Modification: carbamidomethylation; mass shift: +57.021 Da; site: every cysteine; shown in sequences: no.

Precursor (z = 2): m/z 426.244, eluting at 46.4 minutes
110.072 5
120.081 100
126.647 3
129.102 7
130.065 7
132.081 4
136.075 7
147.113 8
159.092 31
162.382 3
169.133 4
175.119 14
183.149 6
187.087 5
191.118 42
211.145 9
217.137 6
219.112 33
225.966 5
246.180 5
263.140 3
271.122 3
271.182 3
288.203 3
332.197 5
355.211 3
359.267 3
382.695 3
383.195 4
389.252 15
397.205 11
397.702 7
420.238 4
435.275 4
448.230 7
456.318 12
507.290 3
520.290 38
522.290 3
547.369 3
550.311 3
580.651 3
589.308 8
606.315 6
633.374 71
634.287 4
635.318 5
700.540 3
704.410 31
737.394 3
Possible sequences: {"FALMTLR": 0.99}
PTMs: none; Elemental formula: C39H66N10O9S; Calculated mass: 850.4735 Da; Cleavages seen: 6 of 6; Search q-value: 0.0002; Residues the ladder does not order: none
Fragment assignments: 120.081 Imm-F, 633.374 y5, 191.118 a2, 520.290 y4, 219.112 b2, 704.410 y6, 389.252 y3, 175.119 y1, 332.197 b3, 288.203 y2

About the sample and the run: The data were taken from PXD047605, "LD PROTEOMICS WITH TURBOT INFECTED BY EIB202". This sample is of Scophthalmus maximus origin. Conditions of this sample: material: liver lipid droplets; time: 48 hours post-injection; treatment: PBS injection (control). For digestion, trypsin was used. These are HCD spectra acquired on Q Exactive HF.